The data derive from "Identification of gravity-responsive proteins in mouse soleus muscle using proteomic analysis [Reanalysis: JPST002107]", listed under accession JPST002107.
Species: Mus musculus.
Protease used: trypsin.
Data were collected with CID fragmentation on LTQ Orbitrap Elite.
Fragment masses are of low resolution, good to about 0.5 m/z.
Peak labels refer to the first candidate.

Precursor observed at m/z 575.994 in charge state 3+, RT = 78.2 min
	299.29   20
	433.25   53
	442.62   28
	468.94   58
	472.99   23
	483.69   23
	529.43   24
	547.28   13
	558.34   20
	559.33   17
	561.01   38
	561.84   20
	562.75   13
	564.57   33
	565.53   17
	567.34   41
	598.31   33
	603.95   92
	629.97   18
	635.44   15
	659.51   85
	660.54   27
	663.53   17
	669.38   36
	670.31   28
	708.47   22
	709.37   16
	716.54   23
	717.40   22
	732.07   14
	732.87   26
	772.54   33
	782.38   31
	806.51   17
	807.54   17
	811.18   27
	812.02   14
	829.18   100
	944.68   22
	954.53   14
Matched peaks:
659.51: y5
772.54: y6 +I
944.68: y8 +GD
472.99: y8^2+
529.43: y9^2+ +L
564.57: y10^2+ +A
598.31: b5
669.38: b6 +A
782.38: b7 +L
954.53: b9 +GD
468.94: b9-H2O^2+
299.29: a2
660.54: y5 isotope
Best match: [Carbamidomethyl]-LREAAALGDIREVQK
How sure: 0.35
Other possibilities: LRE[Carbamidomethyl]AAALGDIREVQK, probability 0.30
Neutral mass: 1724.960 Da